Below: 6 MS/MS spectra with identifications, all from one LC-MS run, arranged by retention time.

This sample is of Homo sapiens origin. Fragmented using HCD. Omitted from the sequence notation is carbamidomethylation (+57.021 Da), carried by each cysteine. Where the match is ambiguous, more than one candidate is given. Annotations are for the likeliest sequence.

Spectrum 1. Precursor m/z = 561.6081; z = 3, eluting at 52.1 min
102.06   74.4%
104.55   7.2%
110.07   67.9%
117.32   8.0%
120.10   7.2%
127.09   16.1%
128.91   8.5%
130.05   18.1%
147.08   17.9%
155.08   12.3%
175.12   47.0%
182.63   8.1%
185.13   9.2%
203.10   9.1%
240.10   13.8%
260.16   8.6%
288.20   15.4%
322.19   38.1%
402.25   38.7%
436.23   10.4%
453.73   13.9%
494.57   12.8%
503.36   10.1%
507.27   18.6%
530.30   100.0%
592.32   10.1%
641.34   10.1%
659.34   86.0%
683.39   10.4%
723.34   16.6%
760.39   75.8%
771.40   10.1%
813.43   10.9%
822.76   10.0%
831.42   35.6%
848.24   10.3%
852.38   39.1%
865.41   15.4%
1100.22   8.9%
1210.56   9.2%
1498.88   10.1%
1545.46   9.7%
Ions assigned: 102.06 (Imm-E), 110.07 (Imm-H), 175.12 (y1), 185.13 (b2), 288.20 (y2), 322.19 (b3), 402.25 (y3), 436.23 (b4), 507.27 (b5), 530.30 (y4), 641.34 (y5-H2O), 659.34 (y5), 723.34 (b7), 760.39 (y6), 813.43 (y7-H2O), 831.42 (y7), 852.38 (b8)
Putative peptide: ALHNASEEATEQNIR 0.99

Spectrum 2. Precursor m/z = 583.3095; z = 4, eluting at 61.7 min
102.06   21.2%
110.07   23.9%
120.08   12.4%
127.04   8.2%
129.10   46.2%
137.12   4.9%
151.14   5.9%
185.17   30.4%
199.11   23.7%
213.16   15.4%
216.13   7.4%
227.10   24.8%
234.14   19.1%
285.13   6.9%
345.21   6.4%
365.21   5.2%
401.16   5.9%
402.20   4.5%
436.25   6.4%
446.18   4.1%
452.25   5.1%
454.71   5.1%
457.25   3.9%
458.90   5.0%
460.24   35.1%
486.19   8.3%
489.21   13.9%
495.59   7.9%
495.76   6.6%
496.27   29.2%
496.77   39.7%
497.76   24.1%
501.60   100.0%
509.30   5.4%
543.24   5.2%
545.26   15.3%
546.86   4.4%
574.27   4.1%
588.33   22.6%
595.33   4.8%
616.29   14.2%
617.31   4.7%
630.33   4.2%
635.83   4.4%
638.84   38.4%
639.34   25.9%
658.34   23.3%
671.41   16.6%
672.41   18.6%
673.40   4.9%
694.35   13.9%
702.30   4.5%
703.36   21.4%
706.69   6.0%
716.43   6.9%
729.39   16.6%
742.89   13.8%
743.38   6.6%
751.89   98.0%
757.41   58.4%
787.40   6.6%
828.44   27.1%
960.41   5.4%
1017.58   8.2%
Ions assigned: 102.06 (Imm-E), 129.10 (y1-H2O), 185.17 (a2), 199.11 (int. PE-CO), 213.16 (b2), 216.13 (y2-H2O), 227.10 (int. PE), 234.14 (y2), 401.16 (int. DDVA), 460.24 (y4), 486.19 (int. PESGD), 501.60 (y14(3+)), 509.30 (y9(2+)), 588.33 (y5), 595.33 (y11(2+)), 630.33 (y12-NH3(2+)), 638.84 (y12(2+)), 658.34 (b6), 694.35 (y13-H2O(2+)), 703.36 (y13(2+)), 706.69 (y20(3+)), 716.43 (y6), 742.89 (y14-H2O(2+)), 743.38 (y14-NH3(2+)), 751.89 (y14(2+)), 757.41 (b7), 787.40 (y15(2+)), 828.44 (b8), 1017.58 (y9)
Putative peptide: VLSKDDVAPESGDTTVKKPESK 0.99

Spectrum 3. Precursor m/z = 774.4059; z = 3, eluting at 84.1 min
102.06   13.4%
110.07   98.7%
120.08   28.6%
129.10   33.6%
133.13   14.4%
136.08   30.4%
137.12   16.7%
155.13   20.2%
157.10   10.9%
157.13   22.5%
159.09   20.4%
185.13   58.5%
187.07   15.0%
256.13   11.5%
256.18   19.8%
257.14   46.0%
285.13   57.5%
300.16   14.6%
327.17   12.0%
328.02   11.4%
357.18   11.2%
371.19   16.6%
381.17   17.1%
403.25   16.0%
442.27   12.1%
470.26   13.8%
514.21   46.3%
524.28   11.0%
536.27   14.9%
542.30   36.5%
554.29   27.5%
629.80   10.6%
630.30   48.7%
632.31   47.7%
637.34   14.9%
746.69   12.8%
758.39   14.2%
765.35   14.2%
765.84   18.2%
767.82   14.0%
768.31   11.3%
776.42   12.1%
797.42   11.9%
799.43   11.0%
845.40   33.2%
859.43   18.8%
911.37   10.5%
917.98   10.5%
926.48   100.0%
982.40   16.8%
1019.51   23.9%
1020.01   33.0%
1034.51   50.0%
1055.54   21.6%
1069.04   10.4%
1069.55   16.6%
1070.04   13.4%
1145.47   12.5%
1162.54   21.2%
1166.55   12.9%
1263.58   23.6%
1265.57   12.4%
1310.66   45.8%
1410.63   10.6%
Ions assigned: 102.06 (Imm-E), 129.10 (y1-H2O), 157.13 (a2), 185.13 (b2), 256.13 (int. PGT), 327.17 (int. PTQ), 357.18 (y6-H2O(2+)), 442.27 (a5), 470.26 (b5), 542.30 (int. PGTASK), 845.40 (y8), 926.48 (y19(2+)), 1019.51 (y21(2+)), 1020.01 (y21(2+) 13C), 1055.54 (y10), 1069.04 (y22(2+)), 1310.66 (y13)
Putative peptide: LAVGEPGTASKPASPIGGPTQEEK 0.90

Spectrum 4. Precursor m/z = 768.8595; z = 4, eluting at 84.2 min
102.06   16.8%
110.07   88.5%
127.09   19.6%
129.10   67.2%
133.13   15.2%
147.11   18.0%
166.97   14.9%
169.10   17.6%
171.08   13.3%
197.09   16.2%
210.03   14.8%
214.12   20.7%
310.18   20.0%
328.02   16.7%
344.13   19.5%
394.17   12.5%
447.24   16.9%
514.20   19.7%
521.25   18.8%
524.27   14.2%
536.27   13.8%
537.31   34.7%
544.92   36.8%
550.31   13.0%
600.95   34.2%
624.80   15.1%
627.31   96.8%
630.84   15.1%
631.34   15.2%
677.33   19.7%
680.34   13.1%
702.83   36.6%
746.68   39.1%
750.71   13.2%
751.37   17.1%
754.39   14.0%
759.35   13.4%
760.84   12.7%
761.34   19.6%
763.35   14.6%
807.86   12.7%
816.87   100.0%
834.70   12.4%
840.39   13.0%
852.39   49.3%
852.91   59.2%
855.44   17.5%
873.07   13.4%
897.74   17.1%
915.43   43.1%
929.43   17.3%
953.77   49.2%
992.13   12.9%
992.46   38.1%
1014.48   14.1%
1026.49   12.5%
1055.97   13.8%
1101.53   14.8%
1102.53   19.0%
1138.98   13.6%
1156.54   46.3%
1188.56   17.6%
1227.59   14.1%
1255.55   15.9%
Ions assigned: 102.06 (Imm-E), 110.07 (Imm-H), 129.10 (y1-H2O), 147.11 (y1), 197.09 (b2-NH3), 214.12 (b2), 310.18 (y2), 344.13 (int. PMD), 447.24 (y3), 544.92 (y14(3+)), 677.33 (y5), 702.83 (y12(2+)), 759.35 (y13-H2O(2+)), 807.86 (y14-H2O(2+)), 816.87 (y14(2+)), 873.07 (y22(3+)), 915.43 (y7), 953.77 (y25(3+)), 1014.48 (y8), 1101.53 (y9), 1102.53 (y9 13C), 1138.98 (y19(2+)), 1188.56 (y10)
Putative peptide: VNGNAVQLKEEEEPMDTSSVTHTEHYK 0.99

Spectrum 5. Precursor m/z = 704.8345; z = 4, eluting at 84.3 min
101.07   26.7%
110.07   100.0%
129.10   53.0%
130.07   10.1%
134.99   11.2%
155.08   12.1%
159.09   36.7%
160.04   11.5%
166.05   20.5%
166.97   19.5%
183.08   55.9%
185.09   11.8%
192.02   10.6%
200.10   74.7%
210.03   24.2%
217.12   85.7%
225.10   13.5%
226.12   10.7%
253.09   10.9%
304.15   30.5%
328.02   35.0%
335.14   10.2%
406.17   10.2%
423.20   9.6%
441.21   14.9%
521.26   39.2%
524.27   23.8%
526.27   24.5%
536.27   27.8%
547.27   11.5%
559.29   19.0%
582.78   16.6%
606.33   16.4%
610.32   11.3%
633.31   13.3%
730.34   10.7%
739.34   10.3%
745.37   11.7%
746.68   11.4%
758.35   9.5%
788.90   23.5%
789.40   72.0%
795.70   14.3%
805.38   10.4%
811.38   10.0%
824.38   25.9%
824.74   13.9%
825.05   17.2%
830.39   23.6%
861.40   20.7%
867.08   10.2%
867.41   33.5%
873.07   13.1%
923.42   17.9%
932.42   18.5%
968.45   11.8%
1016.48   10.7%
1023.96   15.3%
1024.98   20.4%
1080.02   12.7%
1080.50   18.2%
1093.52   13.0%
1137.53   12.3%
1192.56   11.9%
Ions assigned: 101.07 (Imm-Q), 110.07 (Imm-H), 155.08 (int. GP), 183.08 (b2-NH3), 185.09 (int. PS), 200.10 (b2), 217.12 (y2), 225.10 (int. HS), 304.15 (y3), 423.20 (y4-H2O), 441.21 (y4), 536.27 (y5-H2O), 811.38 (y21(3+)), 830.39 (y22(3+)), 867.41 (b23(3+)), 873.07 (y23(3+)), 923.42 (y8-H2O), 932.42 (y15(2+)), 1016.48 (y17-NH3(2+)), 1024.98 (y17(2+)), 1080.02 (y18-H2O(2+)), 1080.50 (y18-NH3(2+))
Putative peptide: AQQGPSAQGKPTYFREEEEEIHSPT 0.90

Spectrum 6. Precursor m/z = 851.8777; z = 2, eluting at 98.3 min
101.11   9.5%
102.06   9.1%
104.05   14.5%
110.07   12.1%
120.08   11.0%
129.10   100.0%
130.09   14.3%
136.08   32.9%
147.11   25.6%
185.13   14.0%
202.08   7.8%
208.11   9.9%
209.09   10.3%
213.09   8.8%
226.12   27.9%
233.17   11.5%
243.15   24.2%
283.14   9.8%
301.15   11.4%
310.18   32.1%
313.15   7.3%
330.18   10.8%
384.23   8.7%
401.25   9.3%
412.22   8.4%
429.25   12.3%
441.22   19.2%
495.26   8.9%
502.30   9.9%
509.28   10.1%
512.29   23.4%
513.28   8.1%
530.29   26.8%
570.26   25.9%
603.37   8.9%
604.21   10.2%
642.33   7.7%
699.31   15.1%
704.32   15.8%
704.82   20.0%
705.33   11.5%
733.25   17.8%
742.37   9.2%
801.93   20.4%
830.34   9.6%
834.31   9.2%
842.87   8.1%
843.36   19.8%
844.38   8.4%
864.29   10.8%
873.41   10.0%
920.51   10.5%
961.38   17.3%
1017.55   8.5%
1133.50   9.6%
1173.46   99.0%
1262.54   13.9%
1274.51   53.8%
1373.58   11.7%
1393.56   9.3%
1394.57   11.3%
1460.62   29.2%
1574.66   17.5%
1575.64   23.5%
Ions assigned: 101.11 (a1), 102.06 (Imm-E), 104.05 (Imm-M), 129.10 (y1-H2O), 130.09 (y1-NH3), 136.08 (Imm-Y), 147.11 (y1), 202.08 (int. NS), 213.09 (int. PD), 226.12 (b2-NH3), 243.15 (b2), 283.14 (int. NSV-H2O), 301.15 (int. NSV), 310.18 (y2), 313.15 (b3-NH3), 330.18 (b3), 401.25 (a4), 412.22 (b4-NH3), 429.25 (b4), 441.22 (y3), 502.30 (a5), 512.29 (b5-H2O), 513.28 (b5-NH3), 530.29 (b5), 570.26 (y4), 604.21 (int. PDMME), 699.31 (y5), 733.25 (int. PDMMEE), 742.37 (b7), 830.34 (y6), 842.87 (precursor-H2O(2+)), 843.36 (precursor-NH3(2+)), 873.41 (b8), 961.38 (y7), 1133.50 (b10), 1173.46 (y9), 1262.54 (b11), 1274.51 (y10), 1373.58 (y11), 1393.56 (b12), 1394.57 (b12 13C), 1460.62 (y12), 1574.66 (y13)
Putative peptide: KNSVTPDMMEEMYK 0.99